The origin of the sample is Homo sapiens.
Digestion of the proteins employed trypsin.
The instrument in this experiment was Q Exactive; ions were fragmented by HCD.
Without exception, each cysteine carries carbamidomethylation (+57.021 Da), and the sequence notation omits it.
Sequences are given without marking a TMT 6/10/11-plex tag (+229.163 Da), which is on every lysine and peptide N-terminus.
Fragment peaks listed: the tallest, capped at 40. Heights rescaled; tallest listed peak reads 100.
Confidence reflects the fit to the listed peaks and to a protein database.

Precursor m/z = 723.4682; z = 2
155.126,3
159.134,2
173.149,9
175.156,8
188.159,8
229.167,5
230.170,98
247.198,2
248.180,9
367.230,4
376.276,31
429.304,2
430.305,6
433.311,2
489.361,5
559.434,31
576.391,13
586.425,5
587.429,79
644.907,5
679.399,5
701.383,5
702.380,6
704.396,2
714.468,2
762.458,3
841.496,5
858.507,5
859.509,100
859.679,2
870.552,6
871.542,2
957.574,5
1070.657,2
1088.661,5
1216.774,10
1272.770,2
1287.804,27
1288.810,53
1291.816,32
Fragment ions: 230.170 [cleaved tag]; 376.276 [y1]; 489.361 [y2]; 559.434 [a1]; 576.391 [y3]; 587.429 [b1]; 714.468 [prec-H2O^2]; 762.458 [y5]; 841.496 [y6-H2O]; 859.509 [y6]; 870.552 [b4]; 957.574 [b5]; 1070.657 [b6]
Leading candidate: KPGESLK (99%)
Formula: C57[13C]12H119N12[15N]3O17; Precursor error: -0.2 ppm; Bonds covered: 5 of 6; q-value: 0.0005; Protein: Immunoglobulin heavy variable 5-51 (IGHV5-51, A0A0C4DH38); Precursor neutral mass: 1444.922 Da